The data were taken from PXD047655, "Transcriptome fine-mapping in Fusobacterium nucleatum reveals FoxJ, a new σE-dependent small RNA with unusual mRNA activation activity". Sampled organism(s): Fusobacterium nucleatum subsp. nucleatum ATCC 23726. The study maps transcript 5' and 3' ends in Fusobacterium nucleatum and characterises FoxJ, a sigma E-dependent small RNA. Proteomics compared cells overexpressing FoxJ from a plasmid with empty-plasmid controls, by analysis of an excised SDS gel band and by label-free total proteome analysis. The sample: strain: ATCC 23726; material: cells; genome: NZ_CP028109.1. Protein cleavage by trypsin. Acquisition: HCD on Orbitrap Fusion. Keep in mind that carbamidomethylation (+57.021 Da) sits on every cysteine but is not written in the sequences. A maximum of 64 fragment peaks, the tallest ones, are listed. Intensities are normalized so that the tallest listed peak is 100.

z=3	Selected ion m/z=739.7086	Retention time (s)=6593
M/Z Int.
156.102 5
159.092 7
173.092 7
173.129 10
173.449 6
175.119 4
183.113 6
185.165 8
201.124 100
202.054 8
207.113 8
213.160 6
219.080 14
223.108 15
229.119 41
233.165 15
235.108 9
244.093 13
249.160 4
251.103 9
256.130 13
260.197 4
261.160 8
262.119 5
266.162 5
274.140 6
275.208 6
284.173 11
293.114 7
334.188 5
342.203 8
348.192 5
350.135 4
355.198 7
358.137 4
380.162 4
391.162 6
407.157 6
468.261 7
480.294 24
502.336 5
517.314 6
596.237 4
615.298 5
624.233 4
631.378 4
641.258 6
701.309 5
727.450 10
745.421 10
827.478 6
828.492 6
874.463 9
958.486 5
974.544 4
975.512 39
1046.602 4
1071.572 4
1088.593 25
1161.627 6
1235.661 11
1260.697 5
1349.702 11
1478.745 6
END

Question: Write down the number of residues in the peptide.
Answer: Residues: 18.

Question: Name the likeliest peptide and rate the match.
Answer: DIIFSYENFITENENLKK
Conf.: very strong, 99%
Next best: n/a

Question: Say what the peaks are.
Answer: {"a2": 201.124, "internal-FS-28": 207.113, "internal-SY-28": 223.108, "b2": 229.119, "internal-IF-28": 233.165, "internal-FS": 235.108, "internal-EN": 244.093, "internal-SY": 251.103, "internal-IF": 261.160, "internal-NF": 262.119, "y2": 275.208, "internal-YE": 293.114, "b3": 342.203, "internal-IFS": 348.192, "internal-NEN": 358.137, "internal-ENF": 391.162, "internal-YEN": 407.157, "y4": 502.336, "y5": 631.378, "y6": 745.421, "y7": 874.463, "y8-17": 958.486, "y8": 975.512, "y9-17": 1071.572, "y9": 1088.593, "y10": 1235.661, "y11": 1349.702, "y12": 1478.745}